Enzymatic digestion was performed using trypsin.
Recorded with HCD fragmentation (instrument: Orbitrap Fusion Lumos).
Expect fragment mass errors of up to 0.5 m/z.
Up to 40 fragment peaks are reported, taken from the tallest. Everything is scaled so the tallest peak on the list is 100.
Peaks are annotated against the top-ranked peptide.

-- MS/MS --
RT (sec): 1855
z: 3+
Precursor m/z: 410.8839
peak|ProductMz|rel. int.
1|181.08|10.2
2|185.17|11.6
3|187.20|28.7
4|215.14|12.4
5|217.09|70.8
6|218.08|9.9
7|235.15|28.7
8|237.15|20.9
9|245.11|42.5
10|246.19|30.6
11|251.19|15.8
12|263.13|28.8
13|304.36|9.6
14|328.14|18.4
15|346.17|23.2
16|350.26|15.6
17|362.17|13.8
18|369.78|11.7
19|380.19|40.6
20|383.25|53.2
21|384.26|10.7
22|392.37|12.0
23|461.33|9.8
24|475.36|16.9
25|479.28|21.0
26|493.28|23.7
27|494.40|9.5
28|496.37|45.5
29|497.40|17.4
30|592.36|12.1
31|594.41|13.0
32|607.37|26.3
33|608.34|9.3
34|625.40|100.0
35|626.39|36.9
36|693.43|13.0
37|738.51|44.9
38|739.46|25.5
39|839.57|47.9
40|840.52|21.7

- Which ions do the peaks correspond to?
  {"246.19": "y2 +VK", "383.25": "y3 +H", "496.37": "y4 +L", "625.40": "y5 +E", "738.51": "y6 +I", "369.78": "y6^2", "839.57": "y7 +T", "362.17": "y9^3 +DE", "263.13": "b2 +FD", "607.37": "y5-H2O", "245.11": "b2-H2O", "235.15": "a2", "493.28": "b4 or b8^2", "384.26": "y3 isotope", "497.40": "y4 isotope", "608.34": "y5-H2O isotope", "626.39": "y5 isotope", "739.46": "y6 isotope", "840.52": "y7 isotope"}

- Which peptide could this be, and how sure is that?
  FDETIELHVK (0.99)

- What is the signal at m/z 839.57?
  The signal at m/z 839.57 corresponds to y7, namely the last 7 residues (TIELHVK), charge 1+.

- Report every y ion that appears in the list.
  y2, y3, y4, y5, y6, y7 and y9.